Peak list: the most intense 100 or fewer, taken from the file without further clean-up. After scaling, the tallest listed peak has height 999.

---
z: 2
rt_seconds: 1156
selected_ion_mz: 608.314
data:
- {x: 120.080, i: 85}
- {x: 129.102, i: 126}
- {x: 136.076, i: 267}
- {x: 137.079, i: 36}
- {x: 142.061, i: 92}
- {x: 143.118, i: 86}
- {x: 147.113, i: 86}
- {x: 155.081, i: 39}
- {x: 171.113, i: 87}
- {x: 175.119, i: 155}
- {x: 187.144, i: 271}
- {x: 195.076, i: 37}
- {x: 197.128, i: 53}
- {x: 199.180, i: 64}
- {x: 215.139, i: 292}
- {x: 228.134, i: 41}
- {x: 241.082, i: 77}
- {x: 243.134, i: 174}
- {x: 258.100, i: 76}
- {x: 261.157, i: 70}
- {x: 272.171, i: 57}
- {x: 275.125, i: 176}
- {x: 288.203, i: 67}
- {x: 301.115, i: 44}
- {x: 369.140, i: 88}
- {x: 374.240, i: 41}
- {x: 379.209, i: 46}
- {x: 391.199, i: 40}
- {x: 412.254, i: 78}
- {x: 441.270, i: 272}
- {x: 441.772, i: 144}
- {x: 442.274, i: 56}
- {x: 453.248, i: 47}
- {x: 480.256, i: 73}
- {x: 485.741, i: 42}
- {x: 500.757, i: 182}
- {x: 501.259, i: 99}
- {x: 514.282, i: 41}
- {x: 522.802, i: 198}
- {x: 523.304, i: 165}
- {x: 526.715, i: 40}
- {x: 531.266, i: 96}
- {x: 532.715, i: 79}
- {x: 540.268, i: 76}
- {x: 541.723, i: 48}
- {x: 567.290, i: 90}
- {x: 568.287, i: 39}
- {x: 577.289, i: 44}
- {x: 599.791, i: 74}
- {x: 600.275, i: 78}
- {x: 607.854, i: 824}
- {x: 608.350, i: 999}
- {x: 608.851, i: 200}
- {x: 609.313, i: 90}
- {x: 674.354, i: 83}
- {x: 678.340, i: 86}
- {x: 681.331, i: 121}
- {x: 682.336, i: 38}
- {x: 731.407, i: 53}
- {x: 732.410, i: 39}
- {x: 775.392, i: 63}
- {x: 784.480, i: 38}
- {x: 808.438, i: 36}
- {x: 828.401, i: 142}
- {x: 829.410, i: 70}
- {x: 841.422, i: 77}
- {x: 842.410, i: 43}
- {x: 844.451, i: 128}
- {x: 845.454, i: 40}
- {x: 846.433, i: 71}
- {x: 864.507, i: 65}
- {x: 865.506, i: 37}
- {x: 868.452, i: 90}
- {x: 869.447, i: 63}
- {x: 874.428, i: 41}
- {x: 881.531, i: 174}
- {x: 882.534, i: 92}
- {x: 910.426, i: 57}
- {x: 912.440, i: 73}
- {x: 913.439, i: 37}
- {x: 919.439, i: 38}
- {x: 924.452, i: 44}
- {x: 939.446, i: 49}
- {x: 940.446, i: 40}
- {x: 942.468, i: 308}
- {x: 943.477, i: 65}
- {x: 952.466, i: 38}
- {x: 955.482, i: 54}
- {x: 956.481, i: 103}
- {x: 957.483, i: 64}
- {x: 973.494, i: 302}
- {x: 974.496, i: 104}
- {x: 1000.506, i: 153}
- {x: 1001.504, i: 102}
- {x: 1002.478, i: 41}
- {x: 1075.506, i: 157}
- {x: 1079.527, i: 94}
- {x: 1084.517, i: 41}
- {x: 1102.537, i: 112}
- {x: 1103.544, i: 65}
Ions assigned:
- 147.113: y1
- 261.157: y2
- 374.240: y3
- 674.354: y5
- 844.451: y7
- 973.494: y8
- 1102.537: y9
- 243.134: b2
- 955.482: b8
- 129.102: y1-H2O
- 1084.517: y9-H2O
- 215.139: a2
- 845.454: y7 13C
- 974.496: y8 13C
- 1103.544: y9 13C
Putative IDs:
- IEEGLD(+57.02)QINK (confidence 0.70)
- something else (confidence 0.30)
Observed mass: 1214.613 Da

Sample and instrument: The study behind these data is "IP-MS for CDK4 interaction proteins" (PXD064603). The biological material was derived from Homo sapiens. Conditions of this sample: strain: HEK-293T; material: cells; genotype: Flag empty vector; treatment: anti-Flag immunoprecipitation; time: 48 h after transfection; extract: Flag M2-agarose pull-down, SDS-PAGE. For digestion, trypsin was used. Instrument and fragmentation method: Orbitrap Fusion Lumos, HCD.